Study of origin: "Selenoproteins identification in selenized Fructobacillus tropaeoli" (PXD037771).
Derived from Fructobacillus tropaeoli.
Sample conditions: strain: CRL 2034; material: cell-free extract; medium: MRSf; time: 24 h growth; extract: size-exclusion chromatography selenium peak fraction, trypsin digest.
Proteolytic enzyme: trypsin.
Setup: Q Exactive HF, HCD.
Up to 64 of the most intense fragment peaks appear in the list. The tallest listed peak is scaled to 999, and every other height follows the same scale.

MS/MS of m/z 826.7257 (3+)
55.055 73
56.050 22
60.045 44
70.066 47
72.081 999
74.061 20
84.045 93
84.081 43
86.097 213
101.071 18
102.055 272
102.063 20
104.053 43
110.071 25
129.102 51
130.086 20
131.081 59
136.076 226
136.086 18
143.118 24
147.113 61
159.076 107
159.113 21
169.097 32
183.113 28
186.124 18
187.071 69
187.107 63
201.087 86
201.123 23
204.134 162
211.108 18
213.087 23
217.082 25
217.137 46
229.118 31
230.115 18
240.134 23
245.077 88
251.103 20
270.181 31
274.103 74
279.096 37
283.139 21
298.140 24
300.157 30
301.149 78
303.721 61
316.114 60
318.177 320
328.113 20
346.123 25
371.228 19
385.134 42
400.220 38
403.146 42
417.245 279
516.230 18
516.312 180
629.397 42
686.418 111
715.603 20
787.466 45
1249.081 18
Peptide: YDSTHGTLDAEVSADETGIVVNGK
Certainty: 90%
Monoisotopic mass: 2477.1558 Da
Matched intensity: 86%
Bond coverage: 9 of 23
From protein: Glyceraldehyde-3-phosphate dehydrogenase (gapA1, A0A3F3H9C5)
Species: Fructobacillus tropaeoli
Neutral mass: 2477.155 Da
Residues the ladder does not order: Y1-D2, S3-E16
Marked peaks: [(72.081, "imm V"), (318.177, "y3"), (417.245, "y4"), (102.055, "imm E"), (136.076, "imm Y"), (86.097, "imm L/I"), (516.312, "y5"), (204.134, "y2"), (686.418, "y7"), (159.076, "internal GT"), (84.045, "imm E-H2O"), (245.077, "internal DE"), (201.087, "internal AE"), (301.149, "y3-NH3"), (274.103, "internal SAD"), (187.071, "internal DA"), (187.107, "y2-NH3"), (147.113, "y1"), (316.114, "internal DAE"), (131.081, "internal GT-CO"), (129.102, "y1-H2O"), (787.466, "y8"), (60.045, "imm S"), (84.081, "imm K-NH3"), (629.397, "y6"), (403.146, "internal SADE"), (400.220, "y4-NH3"), (279.096, "b2"), (270.181, "internal GIV"), (229.118, "internal LD"), (300.157, "internal LDA"), (110.071, "imm H"), (217.082, "internal DE-CO"), (346.123, "internal DET"), (201.123, "internal LD-CO"), (328.113, "internal DET-H2O"), (74.061, "y1^2"), (251.103, "a2"), (130.086, "y1-NH3"), (371.228, "internal TGIV"), (186.124, "y2-H2O")]